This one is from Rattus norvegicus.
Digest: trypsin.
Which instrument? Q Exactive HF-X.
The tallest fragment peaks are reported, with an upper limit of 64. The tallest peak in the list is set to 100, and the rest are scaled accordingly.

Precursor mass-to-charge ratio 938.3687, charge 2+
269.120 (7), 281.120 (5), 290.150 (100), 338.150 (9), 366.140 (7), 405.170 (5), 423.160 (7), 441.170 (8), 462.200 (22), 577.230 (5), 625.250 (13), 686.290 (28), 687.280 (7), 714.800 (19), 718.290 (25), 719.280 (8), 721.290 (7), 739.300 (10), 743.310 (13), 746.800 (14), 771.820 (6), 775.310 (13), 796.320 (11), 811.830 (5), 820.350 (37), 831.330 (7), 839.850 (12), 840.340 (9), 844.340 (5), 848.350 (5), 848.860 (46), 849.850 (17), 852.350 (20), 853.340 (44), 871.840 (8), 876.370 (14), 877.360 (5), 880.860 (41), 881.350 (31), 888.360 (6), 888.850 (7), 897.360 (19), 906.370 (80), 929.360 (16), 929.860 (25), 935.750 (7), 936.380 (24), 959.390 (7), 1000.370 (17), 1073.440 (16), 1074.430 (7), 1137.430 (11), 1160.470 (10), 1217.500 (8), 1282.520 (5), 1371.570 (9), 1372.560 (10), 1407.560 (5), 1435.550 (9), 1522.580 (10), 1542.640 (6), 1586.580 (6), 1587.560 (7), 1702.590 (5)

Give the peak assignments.
y2 (290.150) | b5-H2O (366.140) | y3 (405.170) | b6-H2O (423.160) | b6 (441.170) | y4 (462.200) | b8-H2O (577.230) | y5 (625.250) | y14-CH4SO^2 (686.290) | y15-CH4SO^2 (714.800) | y14^2 (718.290) | b10-H2O (721.290) | b10 (739.300) | y16-CH4SO^2 (743.310) | y15^2 (746.800) | y16^2 (775.310) | y7 (796.320) | y18-CH4SO^2 (820.350) | y19-CH4SO^2 (848.860) | y18^2 (852.350) | y8 (853.340) | y19-H2O^2 (871.840) | b11 (876.370) | y19^2 (880.860) | parent-CH4SO^2 (906.370) | parent-H2O^2 (929.360) | parent-NH3^2 (929.860) | y9-CH4SO (936.380) | b12-CH4SO (959.390) | y9 (1000.370) | y10-CH4SO (1073.440) | b14 (1137.430) | y11-CH4SO (1160.470) | y14-CH4SO (1371.570) | b17-CH4SO (1407.560) | y14 (1435.550) | b18 (1586.580)

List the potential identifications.
DGPGGGPGGSHM(ox)GGNYGDDR
Match probability: 99%

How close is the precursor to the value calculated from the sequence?
Since the calculated m/z is 938.3692, the error works out to -0.5 ppm.

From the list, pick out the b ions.
b6, b10, b11, b14 and b18.

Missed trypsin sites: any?
It has none.

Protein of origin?
RNA-binding protein FUS (Fus, F7FDP3), residues 446 to 465; it is shared, with other genes numbering 3.